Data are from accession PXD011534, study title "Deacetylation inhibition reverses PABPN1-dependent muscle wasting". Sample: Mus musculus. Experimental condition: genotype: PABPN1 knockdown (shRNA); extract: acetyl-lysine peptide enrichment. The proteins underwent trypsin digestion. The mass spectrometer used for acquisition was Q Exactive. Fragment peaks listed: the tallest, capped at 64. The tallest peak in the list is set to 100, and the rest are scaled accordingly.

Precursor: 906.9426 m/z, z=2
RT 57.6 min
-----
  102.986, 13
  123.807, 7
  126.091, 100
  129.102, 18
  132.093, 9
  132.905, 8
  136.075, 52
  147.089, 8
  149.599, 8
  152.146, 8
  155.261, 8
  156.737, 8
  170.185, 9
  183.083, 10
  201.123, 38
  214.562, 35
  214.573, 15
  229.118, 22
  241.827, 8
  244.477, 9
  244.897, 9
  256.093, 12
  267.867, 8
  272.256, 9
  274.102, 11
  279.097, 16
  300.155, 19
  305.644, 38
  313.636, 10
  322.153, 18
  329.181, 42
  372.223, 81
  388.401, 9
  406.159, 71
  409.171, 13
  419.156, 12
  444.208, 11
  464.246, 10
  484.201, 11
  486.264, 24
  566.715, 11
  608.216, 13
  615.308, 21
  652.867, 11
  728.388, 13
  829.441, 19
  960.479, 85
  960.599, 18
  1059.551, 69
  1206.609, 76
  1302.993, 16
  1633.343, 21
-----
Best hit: YDTGK[+42.0106]FVMTIENPAGK
Posterior probability: 99%
Formula: C81H125N19O26S; Error: -3.2 ppm; Bond coverage: 9 of 15; Protein match: Titin (Ttn, A2ASS6); Position in protein: 22629-22644; Taxon: Mus musculus; Neutral mass: 1811.871 Da
What each peak is: [(372.22, "y4"), (486.26, "y5"), (615.31, "y6"), (728.39, "y7"), (829.44, "y8"), (960.48, "y9"), (1059.55, "y10"), (1206.61, "y11"), (279.10, "b2"), (129.10, "y1-H2O"), (419.16, "b4-H2O"), (256.09, "internal DTG-H2O"), (274.10, "internal DTG"), (329.18, "internal TGK[+42.0106]"), (444.21, "internal DTGK[+42.0106]"), (126.09, "imm K(ac)-NH3"), (136.08, "imm Y")]